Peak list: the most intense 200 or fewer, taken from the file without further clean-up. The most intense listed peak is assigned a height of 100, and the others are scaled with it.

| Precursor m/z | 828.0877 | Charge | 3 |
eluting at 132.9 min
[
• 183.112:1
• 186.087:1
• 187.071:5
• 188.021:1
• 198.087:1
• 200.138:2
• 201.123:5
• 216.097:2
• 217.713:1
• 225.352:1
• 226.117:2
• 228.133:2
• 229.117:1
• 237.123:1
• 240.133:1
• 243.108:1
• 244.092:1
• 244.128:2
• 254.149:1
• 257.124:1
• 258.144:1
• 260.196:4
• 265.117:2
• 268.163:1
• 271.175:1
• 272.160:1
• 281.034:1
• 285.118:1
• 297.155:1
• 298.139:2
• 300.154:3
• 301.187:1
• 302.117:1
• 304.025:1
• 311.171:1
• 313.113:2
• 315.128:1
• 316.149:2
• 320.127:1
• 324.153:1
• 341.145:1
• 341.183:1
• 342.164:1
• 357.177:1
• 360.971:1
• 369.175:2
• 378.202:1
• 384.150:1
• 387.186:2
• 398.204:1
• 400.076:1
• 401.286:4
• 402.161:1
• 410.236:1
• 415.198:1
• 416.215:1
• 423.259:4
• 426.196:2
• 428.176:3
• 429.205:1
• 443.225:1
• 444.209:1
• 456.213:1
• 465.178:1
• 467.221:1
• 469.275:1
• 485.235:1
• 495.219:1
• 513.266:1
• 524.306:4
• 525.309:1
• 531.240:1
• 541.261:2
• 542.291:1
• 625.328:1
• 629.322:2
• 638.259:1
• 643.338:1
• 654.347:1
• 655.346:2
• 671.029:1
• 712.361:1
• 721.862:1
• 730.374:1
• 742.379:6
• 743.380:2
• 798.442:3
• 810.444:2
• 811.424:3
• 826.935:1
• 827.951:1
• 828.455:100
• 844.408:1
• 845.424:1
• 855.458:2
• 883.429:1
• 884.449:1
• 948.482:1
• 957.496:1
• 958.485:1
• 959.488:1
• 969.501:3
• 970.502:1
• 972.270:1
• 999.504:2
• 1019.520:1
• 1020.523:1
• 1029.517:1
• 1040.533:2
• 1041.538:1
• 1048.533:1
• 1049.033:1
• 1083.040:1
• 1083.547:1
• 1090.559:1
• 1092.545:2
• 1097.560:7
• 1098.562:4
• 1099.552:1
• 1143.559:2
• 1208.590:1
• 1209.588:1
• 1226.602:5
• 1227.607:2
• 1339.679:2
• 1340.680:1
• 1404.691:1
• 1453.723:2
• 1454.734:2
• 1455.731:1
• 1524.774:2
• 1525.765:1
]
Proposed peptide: ADLSGASLDKANLEGANLSMTYLK
Assignment confidence: secure
Modifications: none | Chemical formula: C106H176N28O38S | Calculated mass: 2481.2421 Da | Precursor error: -0.3 ppm | Intensity explained: 41% | Backbone bonds with an ion: 18 of 23 | Source protein: Pentapeptide repeat family protein (CT2067, Q8KAT8) | Protein positions: 78-101 | Taxon: Chlorobaculum tepidum | Observed mass: 2481.241 Da | Residues the ladder does not order: A1-D2, A6-L8, D9-K10, L23-K24
What each peak is: 183.112 = int. LS-H2O, 186.087 = int. AN, 187.071 = b2, 198.087 = int. SGA-H2O, 200.138 = int. KA, 201.123 = int. LS, 216.097 = int. SGA, 228.133 = int. NL, 229.117 = int. DL, 237.123 = int. TY-CO, 240.133 = int. LSG-H2O, 243.108 = int. GAN, 244.128 = int. DK, 258.144 = int. LSG, 260.196 = y2, 265.117 = int. TY, 272.160 = a3, 298.139 = int. DLS-H2O, 300.154 = b3, 302.117 = int. SMT-H2O, 316.149 = int. DLS, 320.127 = int. SMT, 357.177 = int. NLE, 369.175 = b4-H2O, 378.202 = int. TYL, 387.186 = b4, 416.215 = a5, 423.259 = y3, 426.196 = b5-H2O, 429.205 = int. DKAN, 444.209 = b5, 524.306 = y4, 525.309 = y4 isotope, 655.346 = y5, 721.862 = b15++, 742.379 = y6, 743.380 = y6 isotope, 855.458 = y7, 884.449 = y16++, 958.485 = b10, 959.488 = b10 isotope, 969.501 = y8, 970.502 = y8 isotope, 1029.517 = b11, 1040.533 = y9, 1041.538 = y9 isotope, 1048.533 = y20++, 1049.033 = y20++ isotope, 1083.040 = y21-H2O++, 1083.547 = y21-H2O++ isotope, 1097.560 = y10, 1098.562 = y10 isotope, 1143.559 = b12, 1208.590 = y11-H2O, 1209.588 = y11-NH3, 1226.602 = y11, 1227.607 = y11 isotope, 1339.679 = y12, 1340.680 = y12 isotope, 1453.723 = y13, 1454.734 = y13 isotope, 1455.731 = y13 2nd isotope, 1524.774 = y14, 1525.765 = y14 isotope

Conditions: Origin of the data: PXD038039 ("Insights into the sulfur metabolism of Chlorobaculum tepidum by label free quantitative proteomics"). The sample comes from Chlorobaculum tepidum TLS. Recorded for this sample: material: whole cell lysate; time: 20 hours post incubation. Digestion enzyme: trypsin. Fragmentation by HCD.